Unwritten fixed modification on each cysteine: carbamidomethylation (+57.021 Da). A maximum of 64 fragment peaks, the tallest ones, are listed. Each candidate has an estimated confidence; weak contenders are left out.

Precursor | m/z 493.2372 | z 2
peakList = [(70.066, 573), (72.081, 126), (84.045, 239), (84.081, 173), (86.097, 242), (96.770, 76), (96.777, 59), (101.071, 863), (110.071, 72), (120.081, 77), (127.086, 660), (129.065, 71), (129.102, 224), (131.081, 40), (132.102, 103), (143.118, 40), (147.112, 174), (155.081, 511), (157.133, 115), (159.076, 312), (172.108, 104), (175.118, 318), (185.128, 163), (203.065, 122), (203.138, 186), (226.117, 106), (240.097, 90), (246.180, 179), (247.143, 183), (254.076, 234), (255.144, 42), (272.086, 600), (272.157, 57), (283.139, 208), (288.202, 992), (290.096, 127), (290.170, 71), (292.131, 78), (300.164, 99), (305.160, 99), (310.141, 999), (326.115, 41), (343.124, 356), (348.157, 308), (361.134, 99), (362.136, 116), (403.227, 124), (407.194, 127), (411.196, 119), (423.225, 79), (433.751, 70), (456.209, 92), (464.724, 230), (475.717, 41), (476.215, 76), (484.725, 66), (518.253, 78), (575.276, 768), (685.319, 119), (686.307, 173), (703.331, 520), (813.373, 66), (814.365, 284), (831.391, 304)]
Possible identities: {"GPQQGDDLR": "99%"}
Modifications: none; Calculated mass: 984.4625 Da; Precursor mass error: -2.7 ppm; Share of listed intensity explained: 56%; Cleavages seen: 8 of 8; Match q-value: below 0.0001; Precursor neutral mass: 984.460 Da; Order taken from the database: none
Marked peaks: 175.118 (y_1+); 288.202 (y_2+); 403.227 (y_3+); 518.253 (y_4+); 575.276 (y_5+); 703.331 (y_6+); 831.391 (y_7+); 464.724 (y_8++); 155.081 (b_2+); 283.139 (b_3+); 411.196 (b_4+); 685.319 (y_6-H2O+); 686.307 (y_6-NH3+); 813.373 (y_7-H2O+); 814.365 (y_7-NH3+); 407.194 (y_7-H2O++); 456.209 (y_8-NH3++); 127.086 (a_2+); 255.144 (a_3+); 484.725 (p-NH3++); 226.117 (int PQ); 70.066 (Imm-P); 84.045 (Imm-Q-NH3); 86.097 (Imm-L/I); 101.071 (Imm-Q)

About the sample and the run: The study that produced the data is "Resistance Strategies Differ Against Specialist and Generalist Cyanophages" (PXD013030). Protease used: trypsin. Instrument used: Q Exactive. Fragmentation used: HCD.